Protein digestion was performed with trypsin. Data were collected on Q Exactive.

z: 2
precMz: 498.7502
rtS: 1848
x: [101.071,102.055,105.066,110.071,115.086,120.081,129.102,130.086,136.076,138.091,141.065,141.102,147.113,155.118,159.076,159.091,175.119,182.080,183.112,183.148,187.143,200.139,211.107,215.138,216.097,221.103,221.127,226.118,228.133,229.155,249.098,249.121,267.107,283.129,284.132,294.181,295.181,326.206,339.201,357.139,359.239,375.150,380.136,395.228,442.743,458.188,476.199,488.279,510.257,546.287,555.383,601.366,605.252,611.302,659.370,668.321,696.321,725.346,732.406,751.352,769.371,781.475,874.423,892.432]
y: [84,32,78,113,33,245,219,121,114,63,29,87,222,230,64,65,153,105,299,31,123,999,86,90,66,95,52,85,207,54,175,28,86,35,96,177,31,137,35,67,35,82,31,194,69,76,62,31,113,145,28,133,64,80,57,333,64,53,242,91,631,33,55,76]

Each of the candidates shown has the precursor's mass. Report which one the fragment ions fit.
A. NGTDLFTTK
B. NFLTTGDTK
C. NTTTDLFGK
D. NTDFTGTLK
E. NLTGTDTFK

Selected: E, NLTGTDTFK.

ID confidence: 90%
Fragment matches:
a2: 200.14
y7: 769.37
y6: 668.32
F immonium: 120.08
y1: 147.11
y1-H2O: 129.10
b2: 228.13
y3: 395.23
y2: 294.18
internal-LT-CO: 187.14
y1-NH3: 130.09
y4: 510.26
internal-LT: 215.14
b2-NH3: 211.11
internal-TGTD: 375.15
y5: 611.30
internal-TG: 159.08
internal-TF-CO: 221.13
internal-TG-H2O: 141.07
internal-TF: 249.12